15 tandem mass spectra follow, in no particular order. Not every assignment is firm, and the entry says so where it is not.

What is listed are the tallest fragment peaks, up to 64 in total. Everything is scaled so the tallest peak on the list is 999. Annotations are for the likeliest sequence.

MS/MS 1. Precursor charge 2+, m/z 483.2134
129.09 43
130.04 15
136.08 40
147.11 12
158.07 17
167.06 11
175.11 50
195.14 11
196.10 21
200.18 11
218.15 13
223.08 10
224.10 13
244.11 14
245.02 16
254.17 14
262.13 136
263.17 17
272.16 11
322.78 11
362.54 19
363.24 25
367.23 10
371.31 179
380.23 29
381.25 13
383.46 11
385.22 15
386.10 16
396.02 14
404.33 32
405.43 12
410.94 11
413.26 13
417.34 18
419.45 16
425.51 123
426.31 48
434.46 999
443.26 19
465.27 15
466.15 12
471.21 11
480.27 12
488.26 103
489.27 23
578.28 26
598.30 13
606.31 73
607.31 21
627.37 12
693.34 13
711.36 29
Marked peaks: {"p-H3PO4²⁺": 434.46, "y6²⁺": 371.31, "y2": 262.13, "y4": 488.26, "b6-H3PO4": 606.31, "y1": 175.11, "b4-H3PO4": 380.23, "y4+i": 489.27, "b6-H3PO4+i": 607.31, "b3-H3PO4": 224.10}
Candidate: GS(ph)PRPESR
Conf.: 99%

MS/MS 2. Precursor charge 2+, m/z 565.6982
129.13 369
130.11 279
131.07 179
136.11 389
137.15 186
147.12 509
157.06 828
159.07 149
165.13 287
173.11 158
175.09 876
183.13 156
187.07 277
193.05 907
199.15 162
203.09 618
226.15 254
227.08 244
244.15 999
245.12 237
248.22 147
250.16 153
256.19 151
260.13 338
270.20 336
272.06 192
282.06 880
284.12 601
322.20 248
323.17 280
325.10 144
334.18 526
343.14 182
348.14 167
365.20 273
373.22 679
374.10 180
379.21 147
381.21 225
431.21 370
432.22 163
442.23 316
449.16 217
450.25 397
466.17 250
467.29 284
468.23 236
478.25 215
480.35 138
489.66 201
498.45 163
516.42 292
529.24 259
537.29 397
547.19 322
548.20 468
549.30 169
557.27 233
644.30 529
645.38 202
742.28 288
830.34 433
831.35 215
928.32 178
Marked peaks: {"a2": 175.09, "y3": 373.22, "b2": 203.09, "y6-H3PO4": 644.30, "y1": 147.12, "y8-H3PO4": 830.34, "y1-H2O": 129.13, "b3": 260.13, "y4-H3PO4": 442.23, "y6": 742.28, "y8-H3PO4+i": 831.35, "y6-H3PO4+i": 645.38, "y3+i": 374.10, "y8": 928.32}
Candidate: SDGESDS(ph)PEK
Conf.: 95%

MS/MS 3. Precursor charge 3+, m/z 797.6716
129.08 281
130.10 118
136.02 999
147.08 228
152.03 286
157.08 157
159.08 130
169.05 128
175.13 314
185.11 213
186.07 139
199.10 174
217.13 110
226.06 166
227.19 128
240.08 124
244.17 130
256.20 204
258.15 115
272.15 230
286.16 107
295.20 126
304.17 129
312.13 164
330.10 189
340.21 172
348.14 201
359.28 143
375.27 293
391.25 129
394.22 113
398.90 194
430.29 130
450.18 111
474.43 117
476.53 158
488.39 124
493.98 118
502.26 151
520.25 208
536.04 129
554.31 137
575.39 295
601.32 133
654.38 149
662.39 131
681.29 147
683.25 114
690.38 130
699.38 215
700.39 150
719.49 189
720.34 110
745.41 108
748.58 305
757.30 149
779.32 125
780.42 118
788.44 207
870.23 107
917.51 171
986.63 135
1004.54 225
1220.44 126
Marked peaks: {"Y immonium": 136.02, "y1": 175.13, "y5": 575.39, "y3": 375.27, "y10-H3PO4": 1004.54, "b2": 185.11, "b5": 520.25, "y8-H3PO4": 788.44, "b3": 256.20, "y7": 719.49, "y9-H3PO4": 917.51, "a2 or y1-H2O": 157.08, "b5-H2O": 502.26, "y6": 662.39, "y2": 304.17, "a4": 391.25, "y4": 488.39, "y7+i": 720.34, "b7": 745.41}
Candidate: SPAYTPQNVDSESES(ph)GSSIAER
Conf.: 90%

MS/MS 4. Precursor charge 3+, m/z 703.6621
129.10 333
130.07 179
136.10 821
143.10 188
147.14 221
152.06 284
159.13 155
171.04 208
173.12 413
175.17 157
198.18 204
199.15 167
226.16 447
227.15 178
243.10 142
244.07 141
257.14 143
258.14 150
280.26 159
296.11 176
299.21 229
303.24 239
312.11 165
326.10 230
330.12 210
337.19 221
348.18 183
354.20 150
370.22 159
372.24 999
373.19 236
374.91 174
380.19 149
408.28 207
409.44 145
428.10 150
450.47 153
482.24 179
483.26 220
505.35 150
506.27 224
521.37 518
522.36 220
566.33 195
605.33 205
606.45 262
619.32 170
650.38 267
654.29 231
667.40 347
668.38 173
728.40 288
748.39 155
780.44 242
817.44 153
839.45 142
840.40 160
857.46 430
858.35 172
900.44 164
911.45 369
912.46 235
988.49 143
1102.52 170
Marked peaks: {"y3": 372.24, "b5-H3PO4": 521.37, "y7": 857.46, "y1-H2O": 129.10, "y6": 728.40, "b6-H3PO4": 650.38, "y3+i": 373.19, "b4": 506.27, "y1": 147.14, "b5-H3PO4+i": 522.36, "y4-NH3": 483.26, "b4-H3PO4": 408.28, "b2-H3PO4": 198.18, "b2": 296.11, "b6²⁺": 374.91, "y7+i": 858.35, "y9": 1102.52, "b5": 619.32, "y7-NH3": 840.40, "b6 or b13²⁺": 748.39, "b7-H2O": 817.44, "y3-H2O": 354.20, "y2-NH3": 258.14, "y2-H2O": 257.14, "y8": 988.49, "y7-H2O": 839.45}
Candidate: KS(ph)PLIESTANMENNQPQK
Conf.: 98%

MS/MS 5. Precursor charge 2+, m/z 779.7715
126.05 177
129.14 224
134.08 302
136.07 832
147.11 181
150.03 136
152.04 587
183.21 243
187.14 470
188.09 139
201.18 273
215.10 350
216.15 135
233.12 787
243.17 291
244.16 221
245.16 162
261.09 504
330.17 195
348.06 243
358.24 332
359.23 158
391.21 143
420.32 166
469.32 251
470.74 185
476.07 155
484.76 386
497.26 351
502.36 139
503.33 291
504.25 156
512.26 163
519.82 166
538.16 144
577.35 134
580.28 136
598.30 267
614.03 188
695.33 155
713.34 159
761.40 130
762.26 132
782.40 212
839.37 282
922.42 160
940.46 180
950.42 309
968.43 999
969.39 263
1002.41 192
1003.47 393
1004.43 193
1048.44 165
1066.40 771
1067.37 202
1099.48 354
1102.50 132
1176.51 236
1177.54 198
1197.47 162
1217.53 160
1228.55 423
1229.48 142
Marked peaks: {"b10-H3PO4": 968.43, "y2": 233.12, "b10": 1066.40, "b12-H3PO4": 1228.55, "b10-H3PO4²⁺": 484.76, "b11-H3PO4": 1099.48, "b5": 497.26, "y1": 134.08, "b9-H3PO4": 839.37, "b6": 598.30, "b10-H3PO4+i": 969.39, "a5 or b9²⁺": 469.32, "b8-H3PO4": 782.40, "b10+i": 1067.37, "b9-H3PO4²⁺": 420.32, "b10-H2O": 1048.44, "b11": 1197.47, "b7": 713.34, "b7-H2O": 695.33, "b6-H2O": 580.28}
Candidate: GSSQHTDS(ph)GEMEVD
Conf.: 80%
Runners-up: GSSQHT(ph)DSGEMEVD, 10%; GSS(ph)QHTDSGEMEVD, 5%
The fragments leave the site open.

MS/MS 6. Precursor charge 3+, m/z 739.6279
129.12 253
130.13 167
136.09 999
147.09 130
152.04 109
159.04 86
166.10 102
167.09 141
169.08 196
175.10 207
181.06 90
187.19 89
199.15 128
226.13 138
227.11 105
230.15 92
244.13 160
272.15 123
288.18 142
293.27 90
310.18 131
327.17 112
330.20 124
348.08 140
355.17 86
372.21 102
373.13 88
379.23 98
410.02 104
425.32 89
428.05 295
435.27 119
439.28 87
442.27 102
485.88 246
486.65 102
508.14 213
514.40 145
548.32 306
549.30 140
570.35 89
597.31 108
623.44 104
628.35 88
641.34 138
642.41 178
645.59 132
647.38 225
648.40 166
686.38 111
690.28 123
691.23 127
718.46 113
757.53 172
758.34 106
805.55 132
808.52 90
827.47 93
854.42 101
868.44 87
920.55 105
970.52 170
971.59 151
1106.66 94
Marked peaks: {"y4": 548.32, "y5": 647.38, "y1": 175.10, "y4+i": 549.30, "b6-H3PO4": 641.34, "y7": 805.55, "b2-H3PO4": 199.15, "y3": 435.27, "y6": 718.46, "b3-H3PO4": 327.17, "y8": 920.55, "b4-H3PO4": 442.27, "y10": 1106.66, "b3": 425.32, "b7": 868.44}
Candidate: S(ph)EQDQAENEGEDSAVLMER
Conf.: 99%

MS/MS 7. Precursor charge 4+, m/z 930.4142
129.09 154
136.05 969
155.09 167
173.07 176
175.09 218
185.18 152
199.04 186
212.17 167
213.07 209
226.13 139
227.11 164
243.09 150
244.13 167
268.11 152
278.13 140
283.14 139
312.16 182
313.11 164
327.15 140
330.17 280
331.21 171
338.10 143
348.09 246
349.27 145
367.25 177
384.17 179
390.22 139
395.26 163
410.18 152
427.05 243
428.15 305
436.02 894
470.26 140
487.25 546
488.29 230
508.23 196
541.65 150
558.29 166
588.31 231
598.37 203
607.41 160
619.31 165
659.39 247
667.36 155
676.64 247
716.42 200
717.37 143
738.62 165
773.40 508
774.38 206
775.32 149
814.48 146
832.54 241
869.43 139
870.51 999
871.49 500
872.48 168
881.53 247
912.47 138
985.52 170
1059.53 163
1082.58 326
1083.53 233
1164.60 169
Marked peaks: no assignments
Candidate: unidentified

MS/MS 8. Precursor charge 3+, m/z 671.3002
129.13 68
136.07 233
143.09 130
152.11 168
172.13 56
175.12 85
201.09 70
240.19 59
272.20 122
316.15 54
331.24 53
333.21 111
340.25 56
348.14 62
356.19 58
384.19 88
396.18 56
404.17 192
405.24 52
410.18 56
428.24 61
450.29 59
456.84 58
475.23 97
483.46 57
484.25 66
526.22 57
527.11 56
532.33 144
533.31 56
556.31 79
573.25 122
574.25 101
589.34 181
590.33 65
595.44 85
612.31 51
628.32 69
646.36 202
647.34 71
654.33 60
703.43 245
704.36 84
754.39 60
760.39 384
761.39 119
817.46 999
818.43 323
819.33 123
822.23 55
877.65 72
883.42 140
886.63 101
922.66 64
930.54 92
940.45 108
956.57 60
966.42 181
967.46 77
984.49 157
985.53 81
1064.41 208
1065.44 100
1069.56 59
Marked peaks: no assignments
Candidate: no confident match

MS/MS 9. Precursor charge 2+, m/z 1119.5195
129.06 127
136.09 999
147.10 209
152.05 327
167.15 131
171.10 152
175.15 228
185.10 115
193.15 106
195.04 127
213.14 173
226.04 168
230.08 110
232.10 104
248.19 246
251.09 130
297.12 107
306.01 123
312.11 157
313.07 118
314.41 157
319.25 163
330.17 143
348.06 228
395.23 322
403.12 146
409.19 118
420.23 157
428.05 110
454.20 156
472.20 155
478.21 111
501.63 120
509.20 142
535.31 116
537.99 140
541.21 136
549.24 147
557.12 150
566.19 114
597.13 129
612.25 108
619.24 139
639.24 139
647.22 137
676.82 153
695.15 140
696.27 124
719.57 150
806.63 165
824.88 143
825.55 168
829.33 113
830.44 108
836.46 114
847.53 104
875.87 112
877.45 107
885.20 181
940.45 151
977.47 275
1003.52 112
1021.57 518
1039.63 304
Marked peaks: {"y2": 248.19, "y1": 147.10, "y18²⁺": 885.20, "y3": 319.25, "y4": 420.23, "b2-H3PO4": 171.10, "y7": 719.57, "b5-H2O or y5": 549.24, "b7": 695.15, "b2-H2O": 251.09, "b9-H2O": 877.45}
Candidate: TS(ph)SNPGALSHETGLSGLETATK
Conf.: 40%
Runners-up: T(ph)SSNPGALSHETGLSGLETATK, 25%; TSS(ph)NPGALSHETGLSGLETATK, 15%; TSSNPGALSHET(ph)GLSGLETATK, 10%
The fragments leave the site open.

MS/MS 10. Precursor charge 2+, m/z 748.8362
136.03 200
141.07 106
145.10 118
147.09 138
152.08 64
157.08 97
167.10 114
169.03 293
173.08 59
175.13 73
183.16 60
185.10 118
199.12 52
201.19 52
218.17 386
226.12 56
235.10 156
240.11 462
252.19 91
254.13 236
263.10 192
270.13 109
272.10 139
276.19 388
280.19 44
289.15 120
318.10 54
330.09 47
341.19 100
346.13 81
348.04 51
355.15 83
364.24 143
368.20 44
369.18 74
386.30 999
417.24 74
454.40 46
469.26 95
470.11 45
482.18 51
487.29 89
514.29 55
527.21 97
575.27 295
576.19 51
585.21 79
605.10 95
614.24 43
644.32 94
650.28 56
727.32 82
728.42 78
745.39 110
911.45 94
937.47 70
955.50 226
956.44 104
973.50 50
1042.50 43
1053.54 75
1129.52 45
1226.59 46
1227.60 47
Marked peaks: {"y2": 276.19, "y5": 575.27, "y9-H3PO4": 955.50, "a2": 145.10, "y7-H3PO4": 745.39, "b3": 270.13, "y1-H2O": 157.08, "y9²⁺": 527.21, "y6-H3PO4": 644.32, "b3-H2O": 252.19, "y9": 1053.54, "y1": 175.13, "b2": 173.08, "y5+i": 576.19, "y11": 1227.60, "y12-H3PO4": 1226.59, "y11-H3PO4": 1129.52, "y10-H3PO4": 1042.50}
Candidate: TAPSSPLTS(ph)PSDTR
Conf.: 90%
Runners-up: TAPSSPLT(ph)SPSDTR, 5%
The fragments leave the site open.

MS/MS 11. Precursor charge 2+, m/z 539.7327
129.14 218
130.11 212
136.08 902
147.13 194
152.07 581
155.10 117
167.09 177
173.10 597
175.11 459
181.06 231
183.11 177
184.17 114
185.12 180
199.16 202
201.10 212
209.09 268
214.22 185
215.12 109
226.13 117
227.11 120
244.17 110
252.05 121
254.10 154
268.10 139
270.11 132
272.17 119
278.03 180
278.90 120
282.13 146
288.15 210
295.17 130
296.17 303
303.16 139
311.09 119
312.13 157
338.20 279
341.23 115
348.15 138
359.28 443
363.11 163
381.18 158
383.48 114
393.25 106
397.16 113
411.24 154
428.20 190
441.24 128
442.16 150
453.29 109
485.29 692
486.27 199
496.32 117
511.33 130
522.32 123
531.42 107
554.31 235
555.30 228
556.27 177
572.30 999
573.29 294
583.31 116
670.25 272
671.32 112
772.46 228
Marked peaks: {"b6-H3PO4": 485.29, "b3": 296.17, "b2": 129.14, "b6-H3PO4+i": 486.27, "y1": 147.13, "b3-H2O": 278.03, "y3": 381.18, "a3": 268.10, "y4 or b5": 496.32, "y5 or b6": 583.31, "b4": 397.16}
Candidate: GAS(ph)TVSDPHK
Conf.: 65%
Runners-up: GAST(ph)VSDPHK, 25%
The fragments leave the site open.

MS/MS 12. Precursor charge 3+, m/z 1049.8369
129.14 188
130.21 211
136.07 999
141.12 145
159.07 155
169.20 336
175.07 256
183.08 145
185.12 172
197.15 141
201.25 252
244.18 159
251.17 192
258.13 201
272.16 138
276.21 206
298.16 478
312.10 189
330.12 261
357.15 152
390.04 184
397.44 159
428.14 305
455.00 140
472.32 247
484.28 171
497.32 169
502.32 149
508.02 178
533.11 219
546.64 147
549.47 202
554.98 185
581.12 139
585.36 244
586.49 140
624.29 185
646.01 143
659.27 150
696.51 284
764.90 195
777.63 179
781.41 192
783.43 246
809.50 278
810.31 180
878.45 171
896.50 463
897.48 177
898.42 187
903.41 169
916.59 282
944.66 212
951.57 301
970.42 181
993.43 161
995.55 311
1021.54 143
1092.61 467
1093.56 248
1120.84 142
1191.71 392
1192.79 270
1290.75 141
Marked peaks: no assignments
Candidate: no reliable match

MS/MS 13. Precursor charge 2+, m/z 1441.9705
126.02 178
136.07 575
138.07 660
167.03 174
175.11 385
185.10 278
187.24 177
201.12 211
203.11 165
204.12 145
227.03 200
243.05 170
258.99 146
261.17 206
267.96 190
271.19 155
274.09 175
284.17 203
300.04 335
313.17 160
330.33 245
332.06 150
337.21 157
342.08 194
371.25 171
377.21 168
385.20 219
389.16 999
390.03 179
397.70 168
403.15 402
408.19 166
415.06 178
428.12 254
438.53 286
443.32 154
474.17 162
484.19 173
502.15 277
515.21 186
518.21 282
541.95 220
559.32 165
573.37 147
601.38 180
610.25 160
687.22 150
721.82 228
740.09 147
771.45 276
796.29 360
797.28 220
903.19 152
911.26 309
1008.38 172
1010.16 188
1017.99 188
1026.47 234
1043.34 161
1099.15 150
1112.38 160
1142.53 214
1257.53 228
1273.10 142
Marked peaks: no assignments
Candidate: no peptide assigned

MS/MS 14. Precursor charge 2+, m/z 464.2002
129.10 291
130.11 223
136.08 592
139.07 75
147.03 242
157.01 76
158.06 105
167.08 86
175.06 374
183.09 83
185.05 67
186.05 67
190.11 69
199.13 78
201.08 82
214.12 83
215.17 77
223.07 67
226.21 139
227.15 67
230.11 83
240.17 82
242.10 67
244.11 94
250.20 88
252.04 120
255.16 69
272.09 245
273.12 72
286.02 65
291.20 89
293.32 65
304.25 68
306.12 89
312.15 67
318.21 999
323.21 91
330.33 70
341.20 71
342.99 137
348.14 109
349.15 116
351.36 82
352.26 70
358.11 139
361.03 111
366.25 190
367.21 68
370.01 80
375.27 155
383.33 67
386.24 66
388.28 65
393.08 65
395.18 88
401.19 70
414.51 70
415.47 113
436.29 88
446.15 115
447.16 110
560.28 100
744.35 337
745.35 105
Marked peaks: {"y1": 175.06, "y3": 375.27, "y3-NH3": 358.11, "p-H3PO4²⁺": 415.47, "y1-NH3": 158.06, "y5": 560.28, "b2-H3PO4": 183.09, "y2": 304.25}
Candidate: LS(ph)SGQAER
Conf.: 55%
Runners-up: LSS(ph)GQAER, 45%
The fragments leave the site open.

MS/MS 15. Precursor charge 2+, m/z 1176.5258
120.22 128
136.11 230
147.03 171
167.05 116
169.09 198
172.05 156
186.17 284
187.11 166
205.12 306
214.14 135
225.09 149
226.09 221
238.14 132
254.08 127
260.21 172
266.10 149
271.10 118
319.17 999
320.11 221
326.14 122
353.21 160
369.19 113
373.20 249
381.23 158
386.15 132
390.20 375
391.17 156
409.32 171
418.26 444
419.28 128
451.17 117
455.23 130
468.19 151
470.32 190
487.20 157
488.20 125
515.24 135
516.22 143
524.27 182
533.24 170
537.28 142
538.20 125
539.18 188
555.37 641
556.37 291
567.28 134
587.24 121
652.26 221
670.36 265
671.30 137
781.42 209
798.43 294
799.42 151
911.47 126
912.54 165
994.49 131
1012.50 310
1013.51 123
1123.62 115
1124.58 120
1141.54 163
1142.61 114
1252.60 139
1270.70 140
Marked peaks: {"b3": 319.17, "y5": 555.37, "y4 or b4": 418.26, "a4": 390.20, "y9": 1012.50, "b2": 205.12, "y7": 798.43, "y5+i": 556.37, "y6": 670.36, "y7-NH3": 781.42, "y2": 260.21, "y1": 147.03, "b5": 533.24, "y10": 1141.54, "y7+i": 799.42, "b5-NH3": 516.22, "y5-H2O": 537.28, "y11": 1270.70, "y11-H2O": 1252.60, "y6+i": 671.30, "b5-H2O": 515.24, "y8": 911.47, "y9+i": 1013.51, "b6-NH3": 587.24, "y10-NH3": 1124.58, "y10-H2O": 1123.62, "y10+i": 1142.61}
Candidate: FGNVDADS(ph)PVEETIQDHSALK
Conf.: 98%

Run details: Organism of origin: Mus musculus. The measurements were made on Orbitrap Fusion Lumos. Fragment m/z values are accurate only to about 0.5.